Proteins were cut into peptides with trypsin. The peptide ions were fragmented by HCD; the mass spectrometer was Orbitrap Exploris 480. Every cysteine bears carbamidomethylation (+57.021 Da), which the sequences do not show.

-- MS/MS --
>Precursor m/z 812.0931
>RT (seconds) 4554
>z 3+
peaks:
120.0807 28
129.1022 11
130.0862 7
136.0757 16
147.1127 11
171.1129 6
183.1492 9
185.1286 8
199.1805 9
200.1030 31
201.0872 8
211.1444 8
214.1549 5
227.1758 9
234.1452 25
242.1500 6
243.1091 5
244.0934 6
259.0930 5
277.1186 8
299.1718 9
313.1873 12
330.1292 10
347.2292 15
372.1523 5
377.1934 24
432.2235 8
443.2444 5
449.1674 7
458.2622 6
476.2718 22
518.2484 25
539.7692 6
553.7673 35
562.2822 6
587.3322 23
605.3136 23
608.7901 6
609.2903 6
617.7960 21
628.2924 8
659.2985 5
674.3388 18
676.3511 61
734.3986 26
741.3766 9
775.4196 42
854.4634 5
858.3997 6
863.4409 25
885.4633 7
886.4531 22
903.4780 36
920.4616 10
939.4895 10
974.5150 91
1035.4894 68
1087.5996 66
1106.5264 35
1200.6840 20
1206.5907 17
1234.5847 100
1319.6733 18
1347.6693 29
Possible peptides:
#1 GYRPIFEGDAQIIAQVAEELSK, 99%
Modifications: none
Calculated mass: 2433.2540 Da
Precursor error: +1.4 ppm
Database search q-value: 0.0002
Precursor neutral mass: 2433.257 Da
Order not shown by the fragments: G1-R3, P4-I5
Peak assignments:
mz,ion
147.1127,y1 +K
234.1452,y2 +S
347.2292,y3 +L
476.2718,y4 +E
605.3136,y5 +E
676.3511,y6 +A
775.4196,y7 +V
903.4780,y8 +Q
974.5150,y9 +A
1087.5996,y10 +I
1200.6840,y11 +I
377.1934,b3 +GYR
587.3322,b5 +PI
734.3986,b6 +F
863.4409,b7 +E
432.2235,b7²⁺
920.4616,b8 +G
1035.4894,b9 +D
518.2484,b9²⁺
1106.5264,b10 +A
553.7673,b10²⁺
1234.5847,b11 +Q
617.7960,b11²⁺
1347.6693,b12 +I
674.3388,b12²⁺
129.1022,y1-H2O
130.0862,y1-NH3
458.2622,y4-H2O
885.4633,y8-H2O
886.4531,y8-NH3
608.7901,b11-H2O²⁺
1206.5907,a11
1319.6733,a12
171.1129,int VA
183.1492,int PI-CO
185.1286,int IA
199.1805,int II-CO
200.1030,int AQ
201.0872,int AE
211.1444,int PI
214.1549,int QI-CO
227.1758,int II
242.1500,int QI
244.0934,int GDA
259.0930,int EE
277.1186,int FE
299.1718,int AQV
313.1873,int AQI
330.1292,int AEE
372.1523,int GDAQ
449.1674,int FEGD
120.0807,immonium F
136.0757,immonium Y
609.2903,b11-H2O²⁺ 13C